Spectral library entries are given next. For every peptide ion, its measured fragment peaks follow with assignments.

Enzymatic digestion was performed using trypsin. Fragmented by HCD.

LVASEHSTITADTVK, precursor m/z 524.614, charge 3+
147.113	22	y1
173.128	5	?
183.112	2	?
185.164	100	a2
213.159	23	b2
225.097	6	int HS
246.180	10	y2
267.108	6	int EH
270.108	5	int ASE-H2O
270.143	2	?
288.118	5	int ASE
336.129	4	int SEH-H2O
347.228	14	y3
354.140	5	int SEH
371.154	2	?
379.710	4	?
380.213	9	?
397.180	10	?
407.170	5	?
414.725	4	?
425.176	10	int ASEH
442.744	3	?
462.257	6	y4
470.223	2	?
474.745	5	?
512.206	7	?
527.780	11	y10-H2O++
533.292	5	y5
536.782	18	y10++
557.756	2	?
590.325	5	?
591.328	6	?
592.317	2	?
595.247	5	?
601.307	5	y11++
613.260	7	?
634.338	19	y6
644.820	8	y12++
662.355	10	?
662.834	6	?
671.333	11	y13-H2O++
671.830	12	y13-NH3++
680.338	41	y13++
680.840	44	y13++ isotope
708.332	7	?
720.869	4	y14-H2O++
726.341	9	?
729.873	12	y14++
747.419	8	y7
759.416	10	?
809.381	7	?
825.404	3	b8
827.392	5	?
846.448	5	?
848.471	18	y8
851.430	4	?
917.492	2	y9-H2O
933.478	5	?
935.501	36	y9
1013.438	8	?
1072.560	7	y10
1096.488	5	?
1115.514	5	?
1195.556	5	?
Match confidence: 0.99

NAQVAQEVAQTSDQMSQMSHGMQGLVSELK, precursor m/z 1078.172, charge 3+
175.119	8	?
183.149	34	?
186.087	17	b2
200.102	17	?
211.144	23	?
260.196	9	y2
297.118	9	b3-NH3
298.140	8	int VSE-H2O
299.171	15	int AQV
314.145	100	b3
316.151	9	int VSE
413.214	34	b4
430.232	14	?
439.231	15	?
476.277	29	y4
480.246	16	?
484.251	9	b5
532.240	8	?
552.315	20	?
575.338	19	y5
591.275	22	?
661.334	79	?
741.359	15	b7
743.373	13	?
745.446	17	y7
747.345	15	?
780.417	8	?
828.420	15	?
840.403	9	?
894.431	8	b9-NH3
895.456	16	?
1010.472	26	?
1011.490	8	?
1047.471	14	?
1061.578	27	y10
1062.548	15	?
1082.509	8	?
1097.499	9	y20++
1097.992	23	?
1111.526	81	?
1153.531	23	?
1161.544	13	y21++
1197.046	18	y22++
1197.544	41	y22++ isotope
1198.585	23	?
1224.616	21	?
1246.587	18	y23++
1285.661	19	y12
1302.583	8	y24-NH3++
1311.602	19	?
1321.658	46	?
1326.628	22	?
1366.628	8	y25-NH3++
1367.124	19	y25-NH3++ isotope
1375.630	14	?
1410.643	27	y26++
1460.695	14	?
1461.176	8	?
1475.687	8	?
1493.685	89	?
1575.858	27	?
1577.827	79	?
1631.803	9	y15
1632.778	8	?
Match confidence: 0.99

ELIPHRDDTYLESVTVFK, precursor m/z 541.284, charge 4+
147.113	28	y1
159.112	20	int SV-CO
173.128	25	int VT-CO
187.108	9	int SV
197.128	11	y3++
201.123	29	int VT
215.139	48	a2
217.137	11	?
219.148	6	?
225.123	12	b2-H2O
243.095	12	?
243.134	73	b2
270.145	17	int SVT-H2O
276.170	6	y2-H2O
288.157	6	int SVT
294.181	93	y2
311.141	11	?
312.156	5	?
352.660	5	?
356.219	10	b3
361.667	11	?
369.213	11	?
381.177	12	?
393.250	32	y3
399.188	14	?
429.199	17	?
443.195	22	?
479.742	16	b8-H2O++
480.242	20	?
494.297	100	y4
499.740	16	?
521.257	19	?
530.264	35	b9-H2O++
539.273	16	b9++
564.262	12	?
593.367	17	y5
597.799	23	?
598.790	15	?
603.796	5	?
606.805	16	?
611.794	27	b10-H2O++
620.802	31	b10++
621.281	22	?
680.398	63	y6
704.316	15	?
722.325	16	int PHRDDT
733.360	13	?
776.372	6	b13-H2O++
791.429	12	y7-H2O
809.437	21	y7
857.393	23	?
885.383	36	?
998.474	21	?
1041.513	10	?
1059.518	24	b9-H2O
1061.509	6	?
1077.535	16	b9
1127.512	21	?
1196.531	11	?
1215.563	6	?
1222.595	11	b10-H2O
1223.594	12	b10-H2O isotope
1240.588	14	b10
1241.598	14	b10 isotope
Match confidence: 0.99

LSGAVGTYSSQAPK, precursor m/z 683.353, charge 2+
143.117	3	?
145.060	3	int SG
147.112	2	y1
169.097	2	int AP
171.076	2	?
173.128	10	a2
183.112	9	b2-H2O
198.087	3	int SQ-H2O
200.139	1	?
201.123	10	b2
216.097	32	int SQ
226.153	3	y2-H2O
228.134	3	int GAV
239.097	1	?
240.134	33	b3-H2O
244.165	24	y2
258.144	21	b3
284.161	2	?
287.140	2	?
287.170	13	?
297.155	3	int QAP
301.186	22	a4
311.172	2	b4-H2O
315.165	22	int SGAV
315.202	10	y3
329.181	30	b4
353.627	1	?
355.068	2	?
359.029	2	?
374.166	1	int SSQA
382.246	2	?
383.229	7	?
386.204	1	?
400.254	11	a5
410.239	2	b5-H2O
426.237	2	y4-NH3
428.250	7	b5
438.180	1	?
443.262	3	y4
455.227	2	?
460.728	3	y9-H2O++
510.260	5	y10-H2O++
530.292	7	y5
593.271	2	?
617.324	20	y6
643.271	2	?
649.292	2	?
650.298	2	?
659.269	2	?
677.291	9	?
695.297	10	?
776.364	3	?
780.385	22	y7
880.390	2	?
881.432	21	y8
920.443	17	y9-H2O
938.455	100	y9
1019.511	3	y10-H2O
1020.522	7	?
1037.520	32	y10
1109.548	2	?
1165.588	13	y12
1244.597	2	?
1252.609	8	y13
Match confidence: 0.98

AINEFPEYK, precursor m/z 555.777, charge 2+
147.112	4	y1
157.061	2	?
157.121	3	?
157.134	100	a2
172.958	1	?
175.119	9	?
185.128	20	b2
199.108	2	int PE-CO
200.103	2	?
201.123	3	?
210.988	1	?
215.139	3	?
216.098	8	int NE-CO
217.134	1	?
226.082	4	int NE-H2O
227.103	20	int PE
228.134	2	int IN
233.165	67	?
243.096	3	?
244.093	22	int NE
261.160	9	?
265.945	2	?
288.204	2	?
292.166	3	y2-H2O
299.172	7	b3
310.176	41	y2
344.144	4	?
357.103	2	?
374.174	7	int EFP
389.250	7	?
390.166	16	int PEY
391.161	21	int NEF
408.172	3	?
421.211	4	y3-H2O
439.222	2	y3
446.203	2	?
459.226	2	?
470.028	2	?
488.321	8	?
509.241	3	?
518.264	3	y4-H2O
536.272	93	y4
642.006	2	?
658.387	21	?
665.326	4	y5-H2O
683.341	35	y5
710.965	2	?
722.388	24	?
769.422	10	?
787.429	73	?
812.382	10	y6
833.417	4	?
851.429	50	?
881.397	3	?
900.507	3	?
909.404	15	y7-NH3
926.425	51	y7
Match confidence: 0.99